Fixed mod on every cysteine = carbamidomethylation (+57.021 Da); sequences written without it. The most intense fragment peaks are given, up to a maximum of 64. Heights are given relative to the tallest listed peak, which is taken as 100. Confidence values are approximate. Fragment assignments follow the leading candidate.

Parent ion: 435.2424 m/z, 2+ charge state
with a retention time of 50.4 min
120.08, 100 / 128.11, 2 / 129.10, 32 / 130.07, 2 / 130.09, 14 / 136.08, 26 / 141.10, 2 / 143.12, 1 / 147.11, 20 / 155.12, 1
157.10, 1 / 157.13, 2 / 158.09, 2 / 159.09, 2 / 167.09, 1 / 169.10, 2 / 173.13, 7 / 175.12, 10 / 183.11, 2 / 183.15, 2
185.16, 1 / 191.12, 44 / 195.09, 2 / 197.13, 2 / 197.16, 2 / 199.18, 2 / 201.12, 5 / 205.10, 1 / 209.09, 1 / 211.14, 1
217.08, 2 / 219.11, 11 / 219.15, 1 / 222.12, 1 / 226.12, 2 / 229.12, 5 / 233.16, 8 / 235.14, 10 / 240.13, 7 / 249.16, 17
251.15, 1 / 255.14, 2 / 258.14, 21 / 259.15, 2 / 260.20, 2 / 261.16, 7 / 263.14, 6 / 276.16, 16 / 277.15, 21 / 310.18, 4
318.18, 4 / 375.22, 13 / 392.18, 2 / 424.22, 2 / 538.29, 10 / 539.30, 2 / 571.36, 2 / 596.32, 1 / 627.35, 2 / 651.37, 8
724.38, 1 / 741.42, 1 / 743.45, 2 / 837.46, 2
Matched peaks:
120.08: F immonium
129.10: y1-H2O
130.09: y1-NH3
136.08: Y immonium
147.11: y1
191.12: a2
201.12: int VE-CO
219.11: b2
229.12: int VE
233.16: int FL-CO
235.14: int YV-CO
249.16: int LY-CO
258.14: y2-H2O
261.16: int FL
263.14: int YV
276.16: y2
277.15: int LY
375.22: y3
392.18: int YVE
424.22: int FLY
538.29: y4
651.37: y5
Candidate: AFLYVEK
P(correct): 99%
Alternative assignments: -
Modifications: none | Formula: C43H64N8O11 | Monoisotopic mass: 868.4695 Da | Precursor mass error: +0.9 ppm | Share of listed intensity explained: 81% | Source protein: GTPase Era (era, Q73LG9)

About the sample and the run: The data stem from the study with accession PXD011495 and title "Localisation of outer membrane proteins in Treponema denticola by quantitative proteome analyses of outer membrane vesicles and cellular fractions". Taxonomy: Treponema denticola ATCC 35405. The digesting enzyme was trypsin. The instrument used was Q Exactive.